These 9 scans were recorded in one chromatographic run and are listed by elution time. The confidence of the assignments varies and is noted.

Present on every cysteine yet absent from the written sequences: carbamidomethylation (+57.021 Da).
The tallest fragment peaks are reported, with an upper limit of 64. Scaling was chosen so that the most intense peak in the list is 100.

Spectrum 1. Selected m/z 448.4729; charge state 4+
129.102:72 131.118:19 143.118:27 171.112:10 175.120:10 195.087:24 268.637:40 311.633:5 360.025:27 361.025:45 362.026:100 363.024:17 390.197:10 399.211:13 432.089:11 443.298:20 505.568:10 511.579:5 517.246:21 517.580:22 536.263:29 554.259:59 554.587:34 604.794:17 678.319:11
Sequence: LQGHFKAN[Deamidated]DKDHHSR
Confidence: likely, 80%
Close rivals: LQ[Deamidated]GHFKANDKDHHSR - unlikely, 5%
The peaks do not settle the modification site.
Source protein: Small ribosomal subunit protein uS15 (rpsO, Q88DV9)
Fragment assignments under the best match: y1 (175.120); y3 (399.211); y4 (536.263); y4²⁺ (268.637); y6²⁺ (390.197); y10²⁺ (604.794); y11²⁺ (678.319); y13³⁺ (517.246); y13³⁺ iso1 (517.580)

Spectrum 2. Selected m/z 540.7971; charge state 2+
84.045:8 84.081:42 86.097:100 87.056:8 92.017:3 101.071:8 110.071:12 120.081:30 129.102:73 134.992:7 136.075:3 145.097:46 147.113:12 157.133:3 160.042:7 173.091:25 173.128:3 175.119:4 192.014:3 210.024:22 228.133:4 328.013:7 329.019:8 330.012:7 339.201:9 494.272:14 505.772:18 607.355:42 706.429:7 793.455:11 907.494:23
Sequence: TANSVLFATR at M+1
Confidence: confident, 99%
Formula: C47H78N14O15; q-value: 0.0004; Source protein: KAP NTPase domain-containing protein (PP_1936, Q88LJ5); Order taken from the database: T1-A2, F7-T9
Fragment assignments: y1 (175.119); y4 (494.272); y5 (607.355); y6 (706.429); y7 (793.455); y8 (907.494); b2 (173.091); a2 (145.097); L/I immonium (86.097); N immonium (87.056); F immonium (120.081)

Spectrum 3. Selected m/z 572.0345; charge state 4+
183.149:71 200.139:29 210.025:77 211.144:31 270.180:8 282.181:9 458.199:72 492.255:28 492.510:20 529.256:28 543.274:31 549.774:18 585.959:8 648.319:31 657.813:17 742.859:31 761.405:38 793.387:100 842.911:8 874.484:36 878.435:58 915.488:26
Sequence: EGMPLAVTGLTDKEYDTMRR at M+2
Confidence: likely, 80%
Close rivals: EGMPLAVTGLTDKEFDTM[Oxidation]RR at M+2 - unlikely, 10%
Different peptides fit this precursor.
Fragment assignments under the best match: y8²⁺ (549.774); y10²⁺ (657.813); y12²⁺ (742.859); y13²⁺ (793.387); y13³⁺ (529.256); y14²⁺ (842.911); y15²⁺ (878.435); y15³⁺ (585.959); y17⁴⁺ (492.255); int. PLA (282.181); y17⁴⁺ iso1 (492.510)

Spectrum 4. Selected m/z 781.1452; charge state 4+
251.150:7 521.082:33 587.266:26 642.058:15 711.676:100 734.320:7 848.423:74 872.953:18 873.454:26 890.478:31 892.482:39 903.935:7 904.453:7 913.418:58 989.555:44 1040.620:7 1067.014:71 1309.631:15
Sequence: VLHLQNQGVPPIPAMN[Deamidated]GAAHDLIAEQCAR
Confidence: possible, 60%
Fragment assignments: y6 (734.320); y17²⁺ (913.418); y20²⁺ (1067.014); y20³⁺ (711.676); b8 (890.478); b9 (989.555); b8-NH3 (873.454); int. LH (251.150)

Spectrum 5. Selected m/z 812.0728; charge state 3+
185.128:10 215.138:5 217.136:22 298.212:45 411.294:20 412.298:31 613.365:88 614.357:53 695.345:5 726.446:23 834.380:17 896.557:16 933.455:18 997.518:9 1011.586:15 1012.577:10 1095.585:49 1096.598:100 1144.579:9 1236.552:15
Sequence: MKVECSVVTSDWDGIIPALNAK at M+1
Confidence: probable, 85%
Formula: C106H173N27O34S2; Source protein: L-arginine ABC transporter-periplasmic binding subunit (artJ, Q88R52); Order taken from the database: M1-V7, T9-D11, G14-I15, P17-K22
Fragment assignments: y6 (613.365); y7 (726.446); y9 (896.557); y10 (1011.586); b7 (834.380); b8 (933.455); b11 (1236.552)

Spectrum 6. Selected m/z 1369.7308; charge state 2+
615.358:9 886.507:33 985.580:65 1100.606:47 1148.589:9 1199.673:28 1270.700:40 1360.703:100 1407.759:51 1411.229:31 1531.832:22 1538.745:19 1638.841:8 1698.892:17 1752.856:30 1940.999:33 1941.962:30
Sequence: SLLQGANINQYQHAVDVSALLQQAR at M+1
Confidence: probable, 90%
Formula: C118H193N37O38; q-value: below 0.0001; Source protein: Methyl-accepting chemotaxis protein McpQ (mcpQ, Q88D09); Order taken from the database: S1-Q4, G5-I8, N9-Q10, Y11-Q12, S18-L20, L21-R25
Fragment assignments: y5 (615.358); y8 (886.507); y9 (985.580); y10 (1100.606); y11 (1199.673); y12 (1270.700); y13 (1407.759); y15 (1698.892); y17 (1940.999); y21²⁺ (1148.589); b14 (1538.745); b16 (1752.856); p-NH3²⁺ (1360.703)

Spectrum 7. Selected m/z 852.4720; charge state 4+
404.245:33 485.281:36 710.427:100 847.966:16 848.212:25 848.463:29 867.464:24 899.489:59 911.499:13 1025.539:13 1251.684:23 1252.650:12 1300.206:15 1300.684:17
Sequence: RAGTVPKPPPELLNNGTIEVVAPFVYSLDRR at M+1
Confidence: possible, 60%
Fragment assignments: y16²⁺ (911.499); y18²⁺ (1025.539); y22²⁺ (1251.684); y23²⁺ (1300.206); y24³⁺ (899.489); b5 (485.281); b7 (710.427); b8²⁺ (404.245); p-NH3⁴⁺ (847.966); p-NH3⁴⁺ iso1 (848.212); p-NH3⁴⁺ iso2 (848.463)

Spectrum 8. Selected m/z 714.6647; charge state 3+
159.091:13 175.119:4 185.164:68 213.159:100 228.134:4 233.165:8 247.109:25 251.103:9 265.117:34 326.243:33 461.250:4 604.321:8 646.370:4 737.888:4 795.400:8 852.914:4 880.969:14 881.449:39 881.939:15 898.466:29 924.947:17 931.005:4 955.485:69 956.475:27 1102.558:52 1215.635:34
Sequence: EYSGDDGIDEIKNMIGAWK at M+1
Confidence: probable, 90%
Formula: C93H141N23O33S; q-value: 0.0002; Source protein: ATP-dependent DNA helicase Rep (rep, Q88CB7); Order taken from the database: E1-Y2, S3-G4, G7-I15, G16-K19
Fragment assignments: y4 (461.250); y13²⁺ (737.888); y14²⁺ (795.400); y15²⁺ (852.914); y17²⁺ (924.947); a2 (265.117); W immonium (159.091)

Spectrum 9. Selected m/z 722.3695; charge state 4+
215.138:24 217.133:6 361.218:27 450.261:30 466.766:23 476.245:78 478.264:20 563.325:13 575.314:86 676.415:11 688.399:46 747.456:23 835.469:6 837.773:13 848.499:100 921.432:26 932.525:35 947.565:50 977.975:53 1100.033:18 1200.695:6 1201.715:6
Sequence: N[Deamidated]GWQSTHTVVEVLHHDLPFLVDSVR
Confidence: likely, 65%
Close rivals: NGWQ[Deamidated]STHTVVEVLHHDLPFLVDSVR - unlikely, 5%
The peaks do not settle the modification site.
Fragment assignments under the best match: y3 (361.218); y4 (476.245); y5 (575.314); y6 (688.399); y7 (835.469); y8 (932.525); y8²⁺ (466.766); b16²⁺ (921.432); b17²⁺ (977.975); b19²⁺ (1100.033)

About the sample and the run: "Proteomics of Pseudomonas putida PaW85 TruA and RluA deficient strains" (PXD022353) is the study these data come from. The sample under study is from Pseudomonas putida KT2440. Sample conditions: strain: PaW85 (KT2440 isogenic); material: whole cells; genotype: rluA deletion; medium: M9 glucose + casamino acids; time: mid-log phase. Enzymatic digestion was performed using trypsin. Which instrument? LTQ Orbitrap XL.